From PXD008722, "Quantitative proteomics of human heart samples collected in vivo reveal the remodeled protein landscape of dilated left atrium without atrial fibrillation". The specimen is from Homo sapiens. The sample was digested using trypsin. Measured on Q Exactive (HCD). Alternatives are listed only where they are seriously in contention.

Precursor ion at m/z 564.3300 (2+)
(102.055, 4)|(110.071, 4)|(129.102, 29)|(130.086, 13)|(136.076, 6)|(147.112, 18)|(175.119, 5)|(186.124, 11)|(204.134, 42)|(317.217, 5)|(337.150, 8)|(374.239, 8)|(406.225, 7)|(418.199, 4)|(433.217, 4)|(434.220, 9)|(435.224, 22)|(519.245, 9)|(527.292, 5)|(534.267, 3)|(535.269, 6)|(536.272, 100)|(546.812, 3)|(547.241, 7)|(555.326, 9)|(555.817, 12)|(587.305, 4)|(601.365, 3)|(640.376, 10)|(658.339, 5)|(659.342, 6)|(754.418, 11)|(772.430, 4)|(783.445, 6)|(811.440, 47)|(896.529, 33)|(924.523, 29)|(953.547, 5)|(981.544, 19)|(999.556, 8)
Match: AAREVLNGLGK 99%
Mods: none | Formula: C48H86N16O15 | Theoretical neutral mass: 1126.6459 Da | Error: -0.4 ppm | Intensity explained: 60% | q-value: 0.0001 | Protein match: Amine oxidase [flavin-containing] A (MAOA, P21397) | Species: Homo sapiens | Order not shown by the fragments: A1-V5
Annotated peaks:
(102.055, 4) (immonium E)|(110.071, 4) (unassigned)|(129.102, 29) (y1-H2O)|(130.086, 13) (y1-NH3)|(136.076, 6) (unassigned)|(147.112, 18) (y1)|(175.119, 5) (unassigned)|(186.124, 11) (y2-H2O)|(204.134, 42) (y2)|(317.217, 5) (y3)|(337.150, 8) (unassigned)|(374.239, 8) (y4)|(406.225, 7) (b8++)|(418.199, 4) (unassigned)|(433.217, 4) (unassigned)|(434.220, 9) (unassigned)|(435.224, 22) (unassigned)|(519.245, 9) (unassigned)|(527.292, 5) (b5)|(534.267, 3) (unassigned)|(535.269, 6) (unassigned)|(536.272, 100) (unassigned)|(546.812, 3) (unassigned)|(547.241, 7) (unassigned)|(555.326, 9) (precursor-H2O++)|(555.817, 12) (precursor-NH3++)|(587.305, 4) (unassigned)|(601.365, 3) (y6)|(640.376, 10) (b6)|(658.339, 5) (unassigned)|(659.342, 6) (unassigned)|(754.418, 11) (b7)|(772.430, 4) (unassigned)|(783.445, 6) (a8)|(811.440, 47) (b8)|(896.529, 33) (a9)|(924.523, 29) (b9)|(953.547, 5) (a10)|(981.544, 19) (b10)|(999.556, 8) (unassigned)